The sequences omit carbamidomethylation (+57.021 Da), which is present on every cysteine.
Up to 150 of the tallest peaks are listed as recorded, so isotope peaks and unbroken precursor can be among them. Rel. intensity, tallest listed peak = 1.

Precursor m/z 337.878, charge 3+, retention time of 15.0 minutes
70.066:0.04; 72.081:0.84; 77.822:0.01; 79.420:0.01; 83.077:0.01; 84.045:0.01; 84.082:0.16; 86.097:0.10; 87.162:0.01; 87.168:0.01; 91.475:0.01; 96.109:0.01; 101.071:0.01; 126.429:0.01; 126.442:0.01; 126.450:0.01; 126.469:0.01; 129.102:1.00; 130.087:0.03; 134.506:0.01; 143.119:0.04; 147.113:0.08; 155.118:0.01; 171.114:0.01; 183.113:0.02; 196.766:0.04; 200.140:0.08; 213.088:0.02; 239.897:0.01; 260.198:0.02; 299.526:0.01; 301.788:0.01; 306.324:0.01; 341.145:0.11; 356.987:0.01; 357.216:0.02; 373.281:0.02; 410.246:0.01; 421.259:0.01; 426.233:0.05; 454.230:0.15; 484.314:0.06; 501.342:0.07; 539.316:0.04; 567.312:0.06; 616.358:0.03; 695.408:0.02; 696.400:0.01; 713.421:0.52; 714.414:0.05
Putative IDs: {"VAKPDQLIK": 0.99}
Modified residues: none | Molecular formula: C46H82N12O13 | Taxon: Sordaria macrospora | Observed mass: 1010.612 Da
Ions assigned: 147.113 = y(1) +K; 260.198 = y(2) +I; 373.281 = y(3) +L; 501.342 = y(4) +Q; 616.358 = y(5) +D; 713.421 = y(6) +P; 357.216 = y(6)^2; 421.259 = y(7)^2 +K; 171.114 = b(2) +VA; 129.102 = y(1)-18; 130.087 = y(1)-17; 484.314 = y(4)-17; 695.408 = y(6)-18; 696.400 = y(6)-17; 143.119 = a(2); 200.140 = int(AK); 213.088 = int(PD); 341.145 = int(PDQ); 454.230 = int(PDQL); 567.312 = int(PDQLI); 70.066 = immonium P; 72.081 = immonium V; 84.045 = immonium Q-17; 84.082 = immonium K-17; 86.097 = immonium L/I; 101.071 = immonium Q

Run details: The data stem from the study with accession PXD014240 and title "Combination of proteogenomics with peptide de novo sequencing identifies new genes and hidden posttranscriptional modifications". Organism of origin: Sordaria macrospora. Sample details: strain: R19027 (wild type); genotype: wild type; genome: PRJNA391581; material: mycelium; time: 7 days; medium: BMM liquid medium; method: trypsin digestion, pH 8. Digestion: trypsin.